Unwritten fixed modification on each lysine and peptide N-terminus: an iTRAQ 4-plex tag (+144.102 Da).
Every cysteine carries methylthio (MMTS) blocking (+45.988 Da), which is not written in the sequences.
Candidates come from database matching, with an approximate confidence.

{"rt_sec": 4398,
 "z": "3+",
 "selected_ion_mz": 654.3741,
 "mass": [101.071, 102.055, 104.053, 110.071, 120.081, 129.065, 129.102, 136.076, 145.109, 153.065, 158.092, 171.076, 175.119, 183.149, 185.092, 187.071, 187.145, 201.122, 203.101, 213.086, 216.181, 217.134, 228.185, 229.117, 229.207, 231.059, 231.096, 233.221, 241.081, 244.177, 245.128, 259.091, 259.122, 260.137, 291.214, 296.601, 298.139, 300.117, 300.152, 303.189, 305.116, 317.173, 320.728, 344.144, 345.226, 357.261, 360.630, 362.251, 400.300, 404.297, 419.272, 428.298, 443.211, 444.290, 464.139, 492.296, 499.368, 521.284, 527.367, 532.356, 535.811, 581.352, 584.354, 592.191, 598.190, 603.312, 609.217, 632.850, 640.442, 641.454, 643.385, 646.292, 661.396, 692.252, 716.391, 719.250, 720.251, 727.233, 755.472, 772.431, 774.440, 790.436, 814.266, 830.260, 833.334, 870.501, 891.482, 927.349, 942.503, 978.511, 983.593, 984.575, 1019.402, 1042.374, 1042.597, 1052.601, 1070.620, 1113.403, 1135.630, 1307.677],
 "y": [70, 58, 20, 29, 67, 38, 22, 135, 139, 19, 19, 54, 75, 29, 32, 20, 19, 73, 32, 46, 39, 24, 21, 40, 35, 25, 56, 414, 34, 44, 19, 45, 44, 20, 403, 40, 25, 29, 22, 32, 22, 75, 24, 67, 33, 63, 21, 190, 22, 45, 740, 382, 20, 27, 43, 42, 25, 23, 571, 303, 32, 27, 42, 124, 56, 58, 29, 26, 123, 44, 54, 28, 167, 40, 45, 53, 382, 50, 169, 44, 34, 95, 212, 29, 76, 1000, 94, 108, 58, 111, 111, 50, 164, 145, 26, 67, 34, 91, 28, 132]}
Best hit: VLAVLDDLSTEELGAK
Conf.: very high, 99%
Chemical formula: C81[13C]6H149N19[15N]2O29
Calculated mass: 1960.0972 Da
Explained intensity: 60%
Backbone bonds with an ion: 15 of 15
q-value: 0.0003
Precursor neutral mass: 1960.100 Da
Interpreted peaks: internal GA-CO (101.071) | immonium E (102.055) | internal GA (129.065) | tag ion (145.109) | internal LS (201.122) | internal TE-CO (203.101) | internal TE-H2O (213.086) | a1 (216.181) | internal LD (229.117) | internal DD (231.059) | internal TE (231.096) | internal EE-H2O (241.081) | b1 (244.177) | internal EE (259.091) | y1 (291.214) | internal ELG (300.152) | internal LDD (344.144) | y2-NH3 (345.226) | b2 (357.261) | y2 (362.251) | a3 (400.300) | y3 (419.272) | b3 (428.298) | internal VLDD (443.211) | a4 (499.368) | b4 (527.367) | y4 (532.356) | b5 (640.442) | y5-H2O (643.385) | y5 (661.396) | b6 (755.472) | y6-H2O (772.431) | y6 (790.436) | b7 (870.501) | y7 (891.482) | y8 (978.511) | b8 (983.593) | b9-H2O (1052.601) | b9 (1070.620)

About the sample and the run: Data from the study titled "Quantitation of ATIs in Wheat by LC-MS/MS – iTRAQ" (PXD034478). Species in the dataset: Triticum aestivum and Triticum turgidum subsp. durum. Experimental condition: material: wholemeal flour (grain); extract: total extractable protein (50% 1-propanol, Tris-HCl, DTT), tryptic peptides; itraq mix: control cultivar (114, 116) and ATI-silenced line (115, 117). Enzyme: trypsin. Recorded on Q Exactive HF.